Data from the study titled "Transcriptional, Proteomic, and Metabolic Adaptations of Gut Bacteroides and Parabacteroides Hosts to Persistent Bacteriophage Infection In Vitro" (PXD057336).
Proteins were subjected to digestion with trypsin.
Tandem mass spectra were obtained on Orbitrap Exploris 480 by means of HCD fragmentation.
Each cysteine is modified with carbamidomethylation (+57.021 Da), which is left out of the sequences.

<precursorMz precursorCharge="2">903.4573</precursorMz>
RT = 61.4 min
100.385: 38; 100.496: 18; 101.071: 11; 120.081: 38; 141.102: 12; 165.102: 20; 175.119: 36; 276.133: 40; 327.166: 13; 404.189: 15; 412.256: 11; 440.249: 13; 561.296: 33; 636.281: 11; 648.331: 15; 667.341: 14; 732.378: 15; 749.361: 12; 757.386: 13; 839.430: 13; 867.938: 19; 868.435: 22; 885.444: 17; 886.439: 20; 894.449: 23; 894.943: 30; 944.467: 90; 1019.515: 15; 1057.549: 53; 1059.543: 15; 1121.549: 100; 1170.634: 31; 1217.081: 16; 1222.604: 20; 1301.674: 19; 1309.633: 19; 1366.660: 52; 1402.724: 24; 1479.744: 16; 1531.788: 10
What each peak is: 1121.549 [y10+]; 1366.660 [y13+]; 175.119 [y1+]; 894.943 [precursor-NH3++]; 894.449 [precursor-H2O++]; 868.435 [y17++ M+1]; 1222.604 [y11+]; 1309.633 [y12+]; 867.938 [y17++]; 1479.744 [y14+]; 648.331 [y6+]; 667.341 [b8-H2O+]; 440.249 [b5+]; 327.166 [b4+]; 141.102 [a2+]; 412.256 [a5+]
Top candidate: APGTLGSTPNYVTGEVSR [0.90]
Mods: none
Error: +2.5 ppm
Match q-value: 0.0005
Probably co-isolated: FQQTMILPDNVDKEK (2+, m/z 903.46): 276.133 [b2+]; 404.189 [b3+]; 636.281 [b5+]; 749.361 [b6+]; 944.467 [y8+]; 1057.549 [y9+]; 1170.634 [y10+]; 1301.674 [y11+]; 1402.724 [y12+]